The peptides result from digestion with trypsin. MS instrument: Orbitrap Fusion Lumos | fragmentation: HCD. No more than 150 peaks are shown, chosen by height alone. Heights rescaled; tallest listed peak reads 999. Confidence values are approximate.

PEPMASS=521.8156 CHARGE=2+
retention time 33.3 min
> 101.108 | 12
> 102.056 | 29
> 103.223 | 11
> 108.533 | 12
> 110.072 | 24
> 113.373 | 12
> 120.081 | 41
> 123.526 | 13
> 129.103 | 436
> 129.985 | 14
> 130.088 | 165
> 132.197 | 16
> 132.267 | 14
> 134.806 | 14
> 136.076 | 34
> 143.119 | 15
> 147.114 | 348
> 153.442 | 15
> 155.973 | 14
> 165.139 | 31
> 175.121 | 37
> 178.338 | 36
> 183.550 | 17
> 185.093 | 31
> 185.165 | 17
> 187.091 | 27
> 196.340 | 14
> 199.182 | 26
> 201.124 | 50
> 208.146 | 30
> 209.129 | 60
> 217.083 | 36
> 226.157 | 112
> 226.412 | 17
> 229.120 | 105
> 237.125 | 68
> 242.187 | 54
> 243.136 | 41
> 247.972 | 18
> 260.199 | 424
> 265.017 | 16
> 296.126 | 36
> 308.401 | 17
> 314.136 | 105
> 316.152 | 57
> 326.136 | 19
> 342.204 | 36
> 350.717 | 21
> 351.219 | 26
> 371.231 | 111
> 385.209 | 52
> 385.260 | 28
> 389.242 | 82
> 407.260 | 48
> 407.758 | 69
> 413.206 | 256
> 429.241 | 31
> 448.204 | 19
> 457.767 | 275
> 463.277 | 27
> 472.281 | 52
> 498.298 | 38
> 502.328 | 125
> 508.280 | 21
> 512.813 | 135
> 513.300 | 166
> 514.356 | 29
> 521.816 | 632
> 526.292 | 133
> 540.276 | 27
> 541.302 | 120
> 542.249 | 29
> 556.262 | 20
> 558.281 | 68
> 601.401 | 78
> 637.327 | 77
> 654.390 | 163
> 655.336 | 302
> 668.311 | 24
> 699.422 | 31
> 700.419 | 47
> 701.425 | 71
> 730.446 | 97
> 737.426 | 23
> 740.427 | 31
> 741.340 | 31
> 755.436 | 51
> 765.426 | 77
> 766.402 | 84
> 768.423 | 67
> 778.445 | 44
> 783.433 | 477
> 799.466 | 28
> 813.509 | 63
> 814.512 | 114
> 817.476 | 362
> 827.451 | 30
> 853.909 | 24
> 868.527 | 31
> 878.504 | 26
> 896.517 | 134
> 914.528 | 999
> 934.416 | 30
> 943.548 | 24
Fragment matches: y1 147.114 | y2 260.199 | y3 389.242 | y4 502.328 | y5 601.401 | y6 730.446 | y7 817.476 | y8 914.528 | y8(2+) 457.767 | b2 226.157 | b5 541.302 | b6 654.390 | b7 783.433 | b8 896.517 | y1-H2O 129.103 | y1-NH3 130.088 | y2-H2O 242.187 | y3-H2O 371.231 | y7-H2O 799.466 | b2-H2O 208.146 | b2-NH3 209.129 | b7-H2O 765.426 | b7-NH3 766.402 | b8-H2O 878.504 | a1 101.108 | a7 755.436 | a8 868.527 | parent-H2O(2+) 512.813 | parent-NH3(2+) 513.300 | parent(2+) 521.816 | internal PS 185.093 | internal EV-CO 201.124 | internal SE 217.083 | internal EV 229.120 | internal IE 243.136 | internal PSE-H2O 296.126 | internal PSE 314.136 | internal SEV 316.152 | internal EVI 342.204 | internal PSEV 413.206 | internal SEVI 429.241 | internal PSEVI 526.292 | internal PSEVIE 655.336 | imm. E 102.056
Leading candidate: KPSEVIEIK, very high
Modified residues: none; Monoisotopic mass: 1041.6070 Da; Error: +9.2 ppm; Cleavages seen: 8 of 8; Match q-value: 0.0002; Observed mass: 1041.617 Da; Order not fixed by the main ion series: none